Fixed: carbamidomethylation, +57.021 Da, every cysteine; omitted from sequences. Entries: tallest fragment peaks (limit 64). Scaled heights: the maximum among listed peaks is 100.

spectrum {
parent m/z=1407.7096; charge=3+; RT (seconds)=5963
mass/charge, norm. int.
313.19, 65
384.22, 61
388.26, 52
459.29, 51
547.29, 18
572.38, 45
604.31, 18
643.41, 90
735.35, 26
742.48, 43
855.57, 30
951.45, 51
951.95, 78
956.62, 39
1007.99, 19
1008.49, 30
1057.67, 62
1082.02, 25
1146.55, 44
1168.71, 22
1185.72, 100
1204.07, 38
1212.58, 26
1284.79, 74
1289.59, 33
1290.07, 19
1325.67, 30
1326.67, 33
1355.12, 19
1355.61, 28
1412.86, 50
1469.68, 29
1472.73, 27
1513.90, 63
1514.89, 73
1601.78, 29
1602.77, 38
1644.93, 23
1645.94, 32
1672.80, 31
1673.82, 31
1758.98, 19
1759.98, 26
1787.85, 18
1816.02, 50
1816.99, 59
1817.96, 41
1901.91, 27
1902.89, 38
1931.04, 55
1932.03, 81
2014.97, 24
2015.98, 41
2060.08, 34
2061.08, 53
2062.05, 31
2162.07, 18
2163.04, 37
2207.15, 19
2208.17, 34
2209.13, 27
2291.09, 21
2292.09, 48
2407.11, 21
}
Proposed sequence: AIQAYGMKPHDIFEANDLFEN[+0.9840]GNMTQVQTTLVALAGLAK
Confidence: uncertain
Lower-ranked matches: AIQAYGMKPHDIFEAN[+0.9840]DLFENGNMTQVQTTLVALAGLAK (outside chance); AIQAYGMKPHDIFEANDLFENGN[+0.9840]MTQVQTTLVALAGLAK (outside chance)
The peaks do not settle the modification site.
Precursor neutral mass: 4220.107 Da
Identified fragments (top candidate): 313.19 b3, 384.22 b4, 388.26 y4, 459.29 y5, 547.29 b5, 572.38 y6, 604.31 b6, 643.41 y7, 735.35 b7, 742.48 y8, 855.57 y9, 951.45 b17^2, 951.95 b17^2 13C, 956.62 y10, 1007.99 b18^2, 1008.49 b18^2 13C, 1057.67 y11, 1185.72 y12, 1212.58 b11, 1284.79 y13, 1325.67 b12, 1326.67 b12 13C, 1412.86 y14, 1472.73 b13, 1513.90 y15, 1514.89 y15 13C, 1601.78 b14, 1602.77 b14 13C, 1644.93 y16, 1645.94 y16 13C, 1672.80 b15, 1758.98 y17, 1759.98 y17 13C, 1816.02 y18, 1901.91 b17, 1931.04 y19, 1932.03 y19 13C, 2014.97 b18, 2015.98 b18 13C, 2060.08 y20, 2061.08 y20 13C, 2207.15 y21, 2208.17 y21 13C, 2291.09 b20, 2292.09 b20 13C

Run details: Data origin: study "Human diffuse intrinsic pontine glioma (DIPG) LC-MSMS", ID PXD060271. Sample origin: Homo sapiens. The protease here was trypsin. Spectra from Q Exactive HF, fragmentation method HCD.